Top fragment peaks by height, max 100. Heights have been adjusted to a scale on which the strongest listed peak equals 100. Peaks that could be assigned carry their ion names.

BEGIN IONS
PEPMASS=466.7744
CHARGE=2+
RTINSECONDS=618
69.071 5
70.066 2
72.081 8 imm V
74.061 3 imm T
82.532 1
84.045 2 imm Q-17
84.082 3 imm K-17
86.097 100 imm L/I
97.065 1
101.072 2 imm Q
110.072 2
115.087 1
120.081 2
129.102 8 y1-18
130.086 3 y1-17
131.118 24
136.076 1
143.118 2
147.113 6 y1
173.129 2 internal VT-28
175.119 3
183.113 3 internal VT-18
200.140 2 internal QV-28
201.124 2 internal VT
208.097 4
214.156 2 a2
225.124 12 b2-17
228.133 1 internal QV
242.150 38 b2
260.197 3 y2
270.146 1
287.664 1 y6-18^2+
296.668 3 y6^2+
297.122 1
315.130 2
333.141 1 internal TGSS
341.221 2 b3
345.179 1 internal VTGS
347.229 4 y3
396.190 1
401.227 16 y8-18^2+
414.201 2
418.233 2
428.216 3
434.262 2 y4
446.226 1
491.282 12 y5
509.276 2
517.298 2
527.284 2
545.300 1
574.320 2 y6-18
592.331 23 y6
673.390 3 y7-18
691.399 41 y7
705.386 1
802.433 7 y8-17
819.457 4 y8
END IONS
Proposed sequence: IQVTGSSIK
Conf.: 99%
Other candidates: none in contention
Modifications: none; Theoretical neutral mass: 931.5338 Da; Intensity explained: 82%; Bonds covered: 8 of 8; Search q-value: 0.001; Neutral mass: 931.534 Da

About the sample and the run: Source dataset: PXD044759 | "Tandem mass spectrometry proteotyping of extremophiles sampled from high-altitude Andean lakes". Environmental isolates cultivated from high-altitude Andean lakes were identified by tandem mass spectrometry proteotyping and compared with 16S rRNA gene sequencing. This dataset holds the shotgun proteome of isolate SS13, a potential new genus related to Chromatiaceae/Alteromonadaceae, searched against a Rheinheimera pan-proteome and its own genome-derived database. Experimental condition: organism: unclassified Chromatiaceae bacterium; strain: isolate SS13; material: cells. The sample was digested using trypsin. Source instrument: Q Exactive HF.